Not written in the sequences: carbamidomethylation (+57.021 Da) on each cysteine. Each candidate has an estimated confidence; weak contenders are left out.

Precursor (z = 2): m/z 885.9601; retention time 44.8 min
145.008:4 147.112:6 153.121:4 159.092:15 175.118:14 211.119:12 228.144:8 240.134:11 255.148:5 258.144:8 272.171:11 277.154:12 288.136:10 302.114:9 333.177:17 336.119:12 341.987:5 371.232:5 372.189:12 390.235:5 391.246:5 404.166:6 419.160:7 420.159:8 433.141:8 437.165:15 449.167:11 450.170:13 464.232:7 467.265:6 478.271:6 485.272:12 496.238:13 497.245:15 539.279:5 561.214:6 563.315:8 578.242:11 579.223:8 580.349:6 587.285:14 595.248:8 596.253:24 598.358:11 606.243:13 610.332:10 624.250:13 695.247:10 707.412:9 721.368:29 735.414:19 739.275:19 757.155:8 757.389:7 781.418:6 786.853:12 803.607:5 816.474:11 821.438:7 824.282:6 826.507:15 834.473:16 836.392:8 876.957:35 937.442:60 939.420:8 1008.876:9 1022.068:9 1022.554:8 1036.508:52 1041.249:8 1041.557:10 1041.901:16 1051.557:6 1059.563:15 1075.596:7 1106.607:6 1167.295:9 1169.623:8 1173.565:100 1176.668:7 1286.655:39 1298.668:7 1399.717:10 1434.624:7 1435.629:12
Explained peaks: 175.118 [y1]; 464.232 [y4]; 721.368 [y7]; 836.392 [y8]; 937.442 [y9]; 1036.508 [y10]; 1173.565 [y11]; 587.285 [y11^2]; 1286.655 [y12]; 1399.717 [y13]; 757.389 [y14^2]; 821.438 [y15^2]; 258.144 [b2]; 372.189 [b3]; 485.272 [b4]; 598.358 [b5]; 735.414 [b6]; 834.473 [b7]; 240.134 [b2-H2O]; 467.265 [b4-H2O]; 580.349 [b5-H2O]; 816.474 [b7-H2O]; 876.957 [precursor-H2O^2]; 288.136 [VGM internal]
ID: EKNLLHVTDTGVGMTR (99%)
Matched intensity: 46%
Bonds covered: 11 of 15
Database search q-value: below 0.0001
Source protein: Endoplasmin (HSP90B1, P14625)
Residues: 141-156
Protein's organism: Homo sapiens
Measured neutral mass: 1769.906 Da

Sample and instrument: Species of origin: Homo sapiens. Experimental condition: material: retinal pigment epithelium, organelle-enriched fraction; clinical group: no AMD (Minnesota Grading System stage 1). Proteins were cut into peptides with trypsin. The peptides were measured on Orbitrap Fusion Lumos.